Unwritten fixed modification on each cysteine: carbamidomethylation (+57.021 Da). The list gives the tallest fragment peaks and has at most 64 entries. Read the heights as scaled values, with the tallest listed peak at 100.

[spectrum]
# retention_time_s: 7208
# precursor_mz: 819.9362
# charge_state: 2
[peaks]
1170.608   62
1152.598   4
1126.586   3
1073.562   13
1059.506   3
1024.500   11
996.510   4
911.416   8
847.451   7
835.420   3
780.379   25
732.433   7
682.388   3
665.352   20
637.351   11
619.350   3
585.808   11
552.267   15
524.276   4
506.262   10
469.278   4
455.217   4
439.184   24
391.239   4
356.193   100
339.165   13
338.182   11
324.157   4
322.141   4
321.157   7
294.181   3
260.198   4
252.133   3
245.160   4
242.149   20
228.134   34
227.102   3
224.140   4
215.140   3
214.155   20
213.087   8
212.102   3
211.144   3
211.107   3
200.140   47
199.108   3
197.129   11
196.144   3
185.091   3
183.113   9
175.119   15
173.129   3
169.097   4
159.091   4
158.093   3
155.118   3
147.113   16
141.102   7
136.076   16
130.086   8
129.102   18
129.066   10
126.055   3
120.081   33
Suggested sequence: NLQIPPEDLIDMLK (99%)
Mass error: -7.3 ppm
Explained intensity: 66%
Bond coverage: 10 of 13
Protein's organism: Felis catus
Precursor neutral mass: 1637.858 Da
Peak annotations: 129.102: y(1)-H2O | 130.086: y(1)-NH3 | 147.113: y(1) | 199.108: internal PE-CO | 200.140: a(2) | 211.107: b(2)-NH3 | 211.144: internal IP | 214.155: internal LQ-CO | 227.102: internal PE | 228.134: b(2) | 242.149: internal LQ | 260.198: y(2) | 324.157: internal PPE | 338.182: b(3)-H2O | 339.165: b(3)-NH3 | 356.193: b(3) | 391.239: y(3) | 439.184: internal PPED | 455.217: internal PEDL | 469.278: b(4) | 506.262: y(4) | 552.267: internal PPEDL | 585.808: y(10)²⁺ | 619.350: y(5) | 665.352: internal PPEDLI | 732.433: y(6) | 1073.562: y(9) | 1152.598: y(10)-H2O | 1170.608: y(10)

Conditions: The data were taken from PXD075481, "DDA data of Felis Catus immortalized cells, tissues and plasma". The sample was taken from Felis catus. Recorded for this sample: material: brain tissue; health: healthy. Digestion: trypsin. Spectra from Q Exactive HF, fragmentation method HCD.